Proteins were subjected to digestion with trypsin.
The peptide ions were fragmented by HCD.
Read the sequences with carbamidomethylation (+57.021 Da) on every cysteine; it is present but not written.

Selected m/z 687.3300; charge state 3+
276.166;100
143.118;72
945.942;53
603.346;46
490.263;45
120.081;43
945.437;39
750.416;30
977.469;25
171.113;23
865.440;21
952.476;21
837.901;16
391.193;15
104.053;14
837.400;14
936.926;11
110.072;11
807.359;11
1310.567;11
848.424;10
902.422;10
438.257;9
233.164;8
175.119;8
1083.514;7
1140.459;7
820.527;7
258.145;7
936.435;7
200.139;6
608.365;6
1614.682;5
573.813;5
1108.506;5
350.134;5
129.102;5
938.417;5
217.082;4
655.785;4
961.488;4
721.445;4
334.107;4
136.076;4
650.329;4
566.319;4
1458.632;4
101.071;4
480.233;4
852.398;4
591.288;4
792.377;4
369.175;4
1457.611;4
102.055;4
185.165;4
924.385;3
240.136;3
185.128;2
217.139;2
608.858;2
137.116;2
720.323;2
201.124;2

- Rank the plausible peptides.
  GLSEGRTFEMSDFIVDTR
Estimated confidence: secure, 99%

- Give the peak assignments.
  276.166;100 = y2
143.118;72 = a2
945.942;53 = y16²⁺ isotope
603.346;46 = y5
490.263;45 = y4
120.081;43 = imm(F)
945.437;39 = y16²⁺
750.416;30 = y6
977.469;25 = b9
171.113;23 = b2
865.440;21 = y7
952.476;21 = y8
837.901;16 = y14²⁺ isotope
391.193;15 = y3
104.053;14 = imm(M)
837.400;14 = y14²⁺
936.926;11 = y16-NH3²⁺
110.072;11 = none
807.359;11 = none
1310.567;11 = b12
848.424;10 = b8
902.422;10 = none
438.257;9 = none
233.164;8 = none
175.119;8 = y1
1083.514;7 = y9
1140.459;7 = none
820.527;7 = none
258.145;7 = b3
936.435;7 = y16-H2O²⁺
200.139;6 = none
608.365;6 = none
1614.682;5 = none
573.813;5 = none
1108.506;5 = b10
350.134;5 = int SDF
129.102;5 = none
938.417;5 = none
217.082;4 = int SE
655.785;4 = b12²⁺
961.488;4 = none
721.445;4 = none
334.107;4 = int MSD
136.076;4 = none
650.329;4 = none
566.319;4 = none
1458.632;4 = none
101.071;4 = none
480.233;4 = b9-H2O²⁺
852.398;4 = none
591.288;4 = none
792.377;4 = none
369.175;4 = b4-H2O
1457.611;4 = none
102.055;4 = imm(E)
185.165;4 = none
924.385;3 = none
240.136;3 = b3-H2O
185.128;2 = none
217.139;2 = none
608.858;2 = none
137.116;2 = none
720.323;2 = b13-H2O²⁺
201.124;2 = int LS

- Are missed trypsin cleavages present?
  Missed after R6; count 1.